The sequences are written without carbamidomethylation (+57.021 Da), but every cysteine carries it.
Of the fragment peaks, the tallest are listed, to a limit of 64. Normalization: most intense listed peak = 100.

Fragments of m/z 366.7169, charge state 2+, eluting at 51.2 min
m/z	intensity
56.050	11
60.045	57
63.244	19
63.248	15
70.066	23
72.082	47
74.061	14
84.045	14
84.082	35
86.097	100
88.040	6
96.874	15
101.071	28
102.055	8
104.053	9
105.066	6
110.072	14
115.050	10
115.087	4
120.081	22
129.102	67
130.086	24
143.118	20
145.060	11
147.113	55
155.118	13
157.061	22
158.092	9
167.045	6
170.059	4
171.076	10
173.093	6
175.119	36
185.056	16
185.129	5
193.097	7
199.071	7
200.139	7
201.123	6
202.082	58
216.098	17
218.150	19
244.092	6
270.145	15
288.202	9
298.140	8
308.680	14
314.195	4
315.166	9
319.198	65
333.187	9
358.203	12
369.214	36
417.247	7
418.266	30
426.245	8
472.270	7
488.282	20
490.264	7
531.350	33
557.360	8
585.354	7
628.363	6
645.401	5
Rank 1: SNLVTAK
Confidence: 0.99
Modified residues: none | Calculated mass: 731.4178 Da | Intensity explained: 56% | Bond coverage: 5 of 6 | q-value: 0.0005 | Neutral mass: 731.419 Da | Residues the ladder does not order: S1-N2
Matched peaks: {"a1+": 60.045, "imm(V)": 72.082, "imm(T)": 74.061, "imm(K-NH3)": 84.082, "imm(L/I)": 86.097, "y1-H2O+": 129.102, "y1-NH3+": 130.086, "y1+": 147.113, "TA internal": 173.093, "b2-NH3+": 185.056, "y2-H2O+": 200.139, "y2-NH3+": 201.123, "b2+": 202.082, "y2+": 218.150, "b3-NH3+": 298.140, "y6-H2O++": 314.195, "b3+": 315.166, "y3+": 319.198, "parent-NH3++": 358.203, "y4+": 418.266, "y5+": 531.350, "y6-NH3+": 628.363}

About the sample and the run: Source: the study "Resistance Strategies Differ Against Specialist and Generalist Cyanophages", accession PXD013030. Digestion enzyme: trypsin. Note that the data were acquired on Q Exactive with HCD fragmentation.